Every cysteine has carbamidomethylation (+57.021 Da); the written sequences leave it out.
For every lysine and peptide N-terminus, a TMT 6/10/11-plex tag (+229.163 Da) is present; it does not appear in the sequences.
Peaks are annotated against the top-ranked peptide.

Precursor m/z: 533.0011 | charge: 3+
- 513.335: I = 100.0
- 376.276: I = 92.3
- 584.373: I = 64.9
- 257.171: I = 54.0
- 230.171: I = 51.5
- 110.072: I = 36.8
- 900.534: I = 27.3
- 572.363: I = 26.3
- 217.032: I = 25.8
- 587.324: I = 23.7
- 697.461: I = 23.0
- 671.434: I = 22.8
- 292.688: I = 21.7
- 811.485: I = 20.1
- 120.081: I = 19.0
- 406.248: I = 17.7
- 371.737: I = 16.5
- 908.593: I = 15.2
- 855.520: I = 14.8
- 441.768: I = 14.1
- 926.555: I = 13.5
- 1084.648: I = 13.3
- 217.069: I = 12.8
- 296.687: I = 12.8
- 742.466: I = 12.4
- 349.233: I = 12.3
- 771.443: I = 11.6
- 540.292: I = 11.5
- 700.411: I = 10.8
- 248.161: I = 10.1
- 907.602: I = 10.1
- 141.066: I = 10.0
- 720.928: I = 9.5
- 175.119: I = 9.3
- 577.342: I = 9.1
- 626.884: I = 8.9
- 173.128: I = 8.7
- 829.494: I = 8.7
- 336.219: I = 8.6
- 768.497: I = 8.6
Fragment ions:
tag ion	230.17
y4^2+	336.22
y5^2+	371.74
y1	376.28
y6-18^2+	406.25
y9^2+	577.34
b4	671.43
y5	742.47
b5	768.50
y6-18	811.49
y6	829.49
b6	855.52
b7	926.56
Assignment: LTLNPSATPPK 90%
Modified residues: only the fixed ones
Error: +10.2 ppm
Share of listed intensity explained: 33%
Bond coverage: 6 of 10
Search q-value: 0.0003
Taxon: Rattus norvegicus
Order taken from the database: L1-T2, L3-N4, T8-P10
Probably mixed in: EIDIAATLEHVR/3 at m/z 532.64, with y1 175.12, y4 540.29, b3 587.32, b4 700.41, b5 771.44

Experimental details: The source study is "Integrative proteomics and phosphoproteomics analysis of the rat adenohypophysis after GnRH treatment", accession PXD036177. Sample source (organism): Rattus norvegicus. Protease for the digest: trypsin. The instrument was Q Exactive HF, and the fragmentation method was HCD.